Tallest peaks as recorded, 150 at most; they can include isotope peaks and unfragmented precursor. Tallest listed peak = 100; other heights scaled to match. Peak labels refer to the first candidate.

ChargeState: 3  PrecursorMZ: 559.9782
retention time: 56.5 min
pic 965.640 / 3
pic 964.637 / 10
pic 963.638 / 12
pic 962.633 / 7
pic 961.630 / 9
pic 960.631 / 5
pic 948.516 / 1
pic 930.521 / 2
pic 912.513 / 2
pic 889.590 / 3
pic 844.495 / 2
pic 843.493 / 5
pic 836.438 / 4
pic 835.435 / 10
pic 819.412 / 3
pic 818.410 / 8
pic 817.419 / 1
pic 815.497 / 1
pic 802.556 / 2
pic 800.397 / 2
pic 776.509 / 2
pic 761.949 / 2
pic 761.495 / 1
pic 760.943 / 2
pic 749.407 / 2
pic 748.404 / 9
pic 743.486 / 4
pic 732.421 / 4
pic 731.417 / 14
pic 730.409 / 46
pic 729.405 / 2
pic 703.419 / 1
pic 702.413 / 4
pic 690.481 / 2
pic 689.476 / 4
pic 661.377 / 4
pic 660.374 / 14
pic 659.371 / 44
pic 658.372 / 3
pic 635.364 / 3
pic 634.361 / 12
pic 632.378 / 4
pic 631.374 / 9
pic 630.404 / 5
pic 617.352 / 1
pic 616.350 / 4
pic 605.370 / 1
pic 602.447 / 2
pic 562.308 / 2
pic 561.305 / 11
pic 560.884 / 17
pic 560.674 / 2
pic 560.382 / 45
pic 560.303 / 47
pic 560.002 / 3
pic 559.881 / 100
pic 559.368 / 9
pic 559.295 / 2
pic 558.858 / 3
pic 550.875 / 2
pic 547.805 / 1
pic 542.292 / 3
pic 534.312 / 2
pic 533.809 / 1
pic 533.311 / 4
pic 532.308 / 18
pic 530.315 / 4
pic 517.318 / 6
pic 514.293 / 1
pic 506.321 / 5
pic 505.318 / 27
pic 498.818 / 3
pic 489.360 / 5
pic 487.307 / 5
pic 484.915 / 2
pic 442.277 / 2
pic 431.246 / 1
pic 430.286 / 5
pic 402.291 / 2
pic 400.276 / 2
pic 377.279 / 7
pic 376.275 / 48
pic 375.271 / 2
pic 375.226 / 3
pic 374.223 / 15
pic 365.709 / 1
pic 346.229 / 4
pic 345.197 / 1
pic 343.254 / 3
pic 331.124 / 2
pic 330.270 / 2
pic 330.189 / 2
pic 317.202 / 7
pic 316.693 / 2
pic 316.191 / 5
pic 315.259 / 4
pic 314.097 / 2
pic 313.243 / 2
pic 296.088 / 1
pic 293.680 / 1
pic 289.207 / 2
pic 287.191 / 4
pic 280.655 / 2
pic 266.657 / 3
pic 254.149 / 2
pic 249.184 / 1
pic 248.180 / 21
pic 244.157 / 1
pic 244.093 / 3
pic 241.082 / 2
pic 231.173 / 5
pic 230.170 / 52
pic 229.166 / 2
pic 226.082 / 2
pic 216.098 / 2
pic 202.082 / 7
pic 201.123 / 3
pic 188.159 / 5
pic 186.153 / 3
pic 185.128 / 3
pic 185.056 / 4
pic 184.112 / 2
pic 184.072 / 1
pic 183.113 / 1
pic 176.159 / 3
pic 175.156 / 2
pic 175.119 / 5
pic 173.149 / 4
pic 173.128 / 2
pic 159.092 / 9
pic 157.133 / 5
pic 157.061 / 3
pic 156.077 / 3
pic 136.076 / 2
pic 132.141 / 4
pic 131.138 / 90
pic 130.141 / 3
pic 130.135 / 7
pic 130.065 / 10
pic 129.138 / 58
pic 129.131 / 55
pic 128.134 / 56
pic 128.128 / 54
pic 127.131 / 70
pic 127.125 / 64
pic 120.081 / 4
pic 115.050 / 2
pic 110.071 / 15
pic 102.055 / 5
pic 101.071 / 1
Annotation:
ion	m/z
imm E	102.06
reporter ion	127.13
reporter ion	127.13
reporter ion	128.13
reporter ion	128.13
reporter ion	129.13
reporter ion	129.14
reporter ion	130.14
reporter ion	130.14
reporter ion	131.14
reporter ion isotope	132.14
internal AL-CO	157.13
imm W	159.09
internal LS-CO	173.13
internal LS-H2O	183.11
internal SN-H2O	184.07
internal AL	185.13
internal LS	201.12
internal SN	202.08
internal NE-CO	216.10
internal NE-H2O	226.08
whole tag	230.17
whole tag isotope	231.17
internal NE	244.09
y2-H2O++	244.16
b1+	287.19
internal SNE	331.12
a2+	346.23
b2+	374.22
b2+ isotope	375.23
y1+	376.28
y1+ isotope	377.28
y2-H2O+	487.31
y2+	505.32
y2+ isotope	506.32
a3+	532.31
a3+ isotope	533.31
a3+ 2nd isotope	534.31
b3-H2O+	542.29
y3-H2O+	616.35
y3-H2O+ isotope	617.35
a4+	631.37
a4+ isotope	632.38
y3+	634.36
y3+ isotope	635.36
b4+	659.37
b4+ isotope	660.37
b4+ 2nd isotope	661.38
a5+	702.41
a5+ isotope	703.42
b5+	730.41
b5+ isotope	731.42
b5+ 2nd isotope	732.42
y4+	748.40
y4+ isotope	749.41
a6+	815.50
y5-H2O+	817.42
y5-NH3+	818.41
y5-NH3+ isotope	819.41
y5+	835.44
y5+ isotope	836.44
b6+	843.49
b6+ isotope	844.50
b7-H2O+	912.51
b7+	930.52
y6+	948.52
Proposed sequence: [+229.1629]-GSWVALSNEEK[+229.1629]
ID confidence: 99%
Formula: C69[13C]8H122N16[15N]2O23
Calculated mass: 1676.9139 Da
Intensity explained: 65%
Bonds covered: 9 of 10
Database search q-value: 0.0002
Species: Oreochromis niloticus
Neutral mass: 1676.913 Da

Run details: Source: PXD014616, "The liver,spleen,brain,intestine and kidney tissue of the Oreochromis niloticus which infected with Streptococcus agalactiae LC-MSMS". The sample derives from Oreochromis niloticus niloticus. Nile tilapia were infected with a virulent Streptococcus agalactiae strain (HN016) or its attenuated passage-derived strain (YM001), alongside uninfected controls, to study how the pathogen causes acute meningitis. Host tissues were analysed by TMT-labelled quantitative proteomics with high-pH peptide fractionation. Recorded for this sample: fraction: 10. Proteins were subjected to digestion with trypsin. Spectra were recorded on Q Exactive using HCD fragmentation.